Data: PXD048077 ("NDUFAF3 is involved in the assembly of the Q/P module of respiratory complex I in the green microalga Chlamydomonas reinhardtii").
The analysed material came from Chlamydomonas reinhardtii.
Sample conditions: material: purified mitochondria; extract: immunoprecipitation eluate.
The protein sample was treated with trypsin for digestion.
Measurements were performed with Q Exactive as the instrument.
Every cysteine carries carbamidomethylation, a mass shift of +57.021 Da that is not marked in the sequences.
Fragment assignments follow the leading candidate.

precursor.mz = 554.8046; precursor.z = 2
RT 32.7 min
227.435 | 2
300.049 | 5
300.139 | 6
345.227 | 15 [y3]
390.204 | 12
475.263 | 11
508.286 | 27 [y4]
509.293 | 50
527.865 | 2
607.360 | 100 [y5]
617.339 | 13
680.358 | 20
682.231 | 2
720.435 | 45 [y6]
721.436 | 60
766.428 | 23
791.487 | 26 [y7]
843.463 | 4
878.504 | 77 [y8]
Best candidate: ETSALVYAVR (prob. 99%)
Modifications: none; Elemental formula: C49H81N13O16; Theoretical neutral mass: 1107.5924 Da; Error: +2.0 ppm; Explained intensity: 58%; Protein match: Flagellar associated protein (CHLRE_14g614850v5, A0A2K3CXH6); Taxon: Chlamydomonas reinhardtii; Measured neutral mass: 1107.595 Da